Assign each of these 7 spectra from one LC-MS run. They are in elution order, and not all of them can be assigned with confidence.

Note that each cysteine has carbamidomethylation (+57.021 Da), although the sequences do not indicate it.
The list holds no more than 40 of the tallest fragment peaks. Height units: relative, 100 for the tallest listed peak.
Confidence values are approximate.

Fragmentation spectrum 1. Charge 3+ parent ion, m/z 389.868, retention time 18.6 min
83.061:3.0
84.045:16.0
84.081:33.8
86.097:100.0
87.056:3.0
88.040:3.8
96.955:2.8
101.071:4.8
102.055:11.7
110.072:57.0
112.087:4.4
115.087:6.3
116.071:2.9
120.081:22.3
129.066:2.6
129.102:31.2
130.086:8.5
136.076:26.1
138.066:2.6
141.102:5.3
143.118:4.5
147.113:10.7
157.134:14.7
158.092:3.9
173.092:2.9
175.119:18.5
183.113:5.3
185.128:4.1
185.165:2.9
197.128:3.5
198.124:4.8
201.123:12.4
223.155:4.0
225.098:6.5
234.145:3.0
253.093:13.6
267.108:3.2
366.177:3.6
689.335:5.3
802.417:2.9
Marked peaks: y1 at 175.119 | y5 at 689.335 | y6 at 802.417 | b3 at 366.177 | y1-17 at 158.092 | a2 at 201.123 | internal DH-28 at 225.098 | internal DH at 253.093 | internal EH at 267.108 | imm. E-18 at 84.045 | imm. L/I at 86.097 | imm. D at 88.040 | imm. E at 102.055 | imm. H at 110.072 | imm. R-17 at 112.087 | imm. F at 120.081
Candidate: IDHIFEHTR
Match confidence: probable

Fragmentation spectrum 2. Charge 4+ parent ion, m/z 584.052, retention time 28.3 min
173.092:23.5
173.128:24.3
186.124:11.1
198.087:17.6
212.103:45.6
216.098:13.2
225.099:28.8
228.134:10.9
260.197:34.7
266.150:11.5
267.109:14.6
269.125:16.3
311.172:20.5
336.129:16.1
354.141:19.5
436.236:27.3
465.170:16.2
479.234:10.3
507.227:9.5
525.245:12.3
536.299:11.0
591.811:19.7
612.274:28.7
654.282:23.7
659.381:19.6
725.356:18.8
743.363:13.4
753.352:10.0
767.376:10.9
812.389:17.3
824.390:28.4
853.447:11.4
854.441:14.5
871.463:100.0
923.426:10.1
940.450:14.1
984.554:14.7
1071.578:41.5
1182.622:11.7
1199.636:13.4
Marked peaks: y2 at 260.197 | y5 at 659.381 | y7 at 871.463 | y7^2+ at 436.236 | y8 at 984.554 | y9 at 1071.578 | y9^2+ at 536.299 | y10 at 1199.636 | b2 at 173.092 | b5 at 525.245 | b6 at 654.282 | b7 at 767.376 | b8 at 824.390 | y7-18 at 853.447 | y7-17 at 854.441 | y10-17 at 1182.622 | y10-17^2+ at 591.811 | b5-18 at 507.227 | internal QS-18 at 198.087 | internal PN at 212.103 | internal QS at 216.098 | internal SH at 225.099 | internal VQ at 228.134 | internal HE at 267.109 | internal GPN at 269.125 | internal PNV at 311.172 | internal SHE-18 at 336.129 | internal SHE at 354.141 | internal PDRNE at 612.274 | internal PDRNEI at 725.356
Candidate: ATQSHELGPNVQSLPDRNEIK
Match confidence: confident

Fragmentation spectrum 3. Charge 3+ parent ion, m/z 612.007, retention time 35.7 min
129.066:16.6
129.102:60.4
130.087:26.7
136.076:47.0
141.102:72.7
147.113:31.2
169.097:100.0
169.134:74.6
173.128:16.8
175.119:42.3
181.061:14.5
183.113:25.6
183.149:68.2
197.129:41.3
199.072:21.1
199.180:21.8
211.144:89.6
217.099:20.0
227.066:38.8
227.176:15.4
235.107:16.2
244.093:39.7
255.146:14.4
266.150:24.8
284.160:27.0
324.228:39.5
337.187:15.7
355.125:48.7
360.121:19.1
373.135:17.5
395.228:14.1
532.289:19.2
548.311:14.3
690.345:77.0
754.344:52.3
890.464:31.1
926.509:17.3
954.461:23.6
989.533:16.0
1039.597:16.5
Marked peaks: y1 at 147.113 | y5 at 548.311 | y8 at 926.509 | y9 at 1039.597 | b3 at 373.135 | y1-18 at 129.102 | y1-17 at 130.087 | b2-18 at 227.066 | b3-18 at 355.125
Candidate: EDQVPLIIIQHTDGKK
Match confidence: probable

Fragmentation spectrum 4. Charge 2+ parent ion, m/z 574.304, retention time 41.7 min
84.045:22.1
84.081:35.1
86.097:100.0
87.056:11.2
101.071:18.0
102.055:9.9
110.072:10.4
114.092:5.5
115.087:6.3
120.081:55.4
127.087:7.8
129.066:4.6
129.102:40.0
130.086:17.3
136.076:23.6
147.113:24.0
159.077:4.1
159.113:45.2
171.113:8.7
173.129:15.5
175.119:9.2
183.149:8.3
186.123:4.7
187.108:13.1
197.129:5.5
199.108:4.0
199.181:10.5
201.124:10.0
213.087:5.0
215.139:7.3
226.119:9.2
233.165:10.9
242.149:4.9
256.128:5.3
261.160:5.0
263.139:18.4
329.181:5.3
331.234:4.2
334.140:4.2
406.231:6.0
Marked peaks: y1 at 147.113 | y3 at 331.234 | b2 at 199.108 | y1-18 at 129.102 | y1-17 at 130.086 | a2 at 171.113 | internal FDA at 334.140 | imm. E-18 at 84.045 | imm. K-17 at 84.081 | imm. L/I at 86.097 | imm. Q at 101.071 | imm. E at 102.055 | imm. F at 120.081
Candidate: TPQEVFDALK
Match confidence: probable

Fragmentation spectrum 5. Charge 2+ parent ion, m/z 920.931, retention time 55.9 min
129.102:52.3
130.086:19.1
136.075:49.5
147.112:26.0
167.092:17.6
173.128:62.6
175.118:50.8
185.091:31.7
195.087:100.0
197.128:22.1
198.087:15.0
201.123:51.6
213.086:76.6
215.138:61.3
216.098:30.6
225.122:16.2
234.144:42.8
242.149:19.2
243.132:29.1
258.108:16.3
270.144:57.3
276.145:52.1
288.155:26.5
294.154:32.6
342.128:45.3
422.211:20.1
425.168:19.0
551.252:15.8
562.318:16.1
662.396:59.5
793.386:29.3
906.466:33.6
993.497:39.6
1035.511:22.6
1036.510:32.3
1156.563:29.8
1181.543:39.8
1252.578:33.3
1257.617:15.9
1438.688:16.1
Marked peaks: y1 at 175.118 | y6 at 662.396 | y8 at 906.466 | y9 at 993.497 | y10 at 1156.563 | y11 at 1257.617 | b2 at 243.132 | b2-18 at 225.122 | a2 at 215.138 | internal PDE at 342.128 | imm. Y at 136.075
Candidate: EIPDETYSEDGVALFR
Match confidence: probable

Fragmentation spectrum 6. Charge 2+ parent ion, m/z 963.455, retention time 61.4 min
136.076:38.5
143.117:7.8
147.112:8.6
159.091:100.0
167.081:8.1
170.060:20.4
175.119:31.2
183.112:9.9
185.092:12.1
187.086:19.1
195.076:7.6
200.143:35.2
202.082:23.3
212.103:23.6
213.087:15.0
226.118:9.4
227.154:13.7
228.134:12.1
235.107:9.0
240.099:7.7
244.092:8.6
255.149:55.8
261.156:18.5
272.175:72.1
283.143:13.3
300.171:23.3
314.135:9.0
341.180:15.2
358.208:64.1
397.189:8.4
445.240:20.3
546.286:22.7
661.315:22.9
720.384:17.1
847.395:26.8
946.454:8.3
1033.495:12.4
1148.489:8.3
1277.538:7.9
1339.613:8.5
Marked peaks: y1 at 147.112 | y2 at 261.156 | y3 at 358.208 | y4 at 445.240 | y5 at 546.286 | y6 at 661.315 | y7 at 847.395 | y8 at 946.454 | y9 at 1033.495 | b2 at 300.171 | y3-17 at 341.180 | b3-17 at 397.189 | a2 at 272.175 | internal SP-18 at 167.081 | internal SP at 185.092 | internal NS at 202.082 | internal PN at 212.103 | internal LN at 228.134 | internal FS at 235.107 | imm. W at 159.091
Candidate: WLNSSSAFSVWDTSPNK
Match confidence: confident

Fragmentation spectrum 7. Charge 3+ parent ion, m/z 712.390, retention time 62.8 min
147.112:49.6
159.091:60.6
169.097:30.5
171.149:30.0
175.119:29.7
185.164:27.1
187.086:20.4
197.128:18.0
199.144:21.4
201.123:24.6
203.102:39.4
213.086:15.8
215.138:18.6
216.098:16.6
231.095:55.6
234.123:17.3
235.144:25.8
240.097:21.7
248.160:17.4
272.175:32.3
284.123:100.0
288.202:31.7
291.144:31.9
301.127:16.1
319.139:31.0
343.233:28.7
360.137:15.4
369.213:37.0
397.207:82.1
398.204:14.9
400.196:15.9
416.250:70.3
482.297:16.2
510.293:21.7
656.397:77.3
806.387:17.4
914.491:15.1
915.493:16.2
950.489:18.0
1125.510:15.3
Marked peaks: y1 at 147.112 | y6 at 656.397 | a2 at 235.144 | imm. W at 159.091
Candidate: VYKNWVFTEQALPADLIK
Match confidence: possible

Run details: Digestion protease: trypsin. Fragmentation = HCD.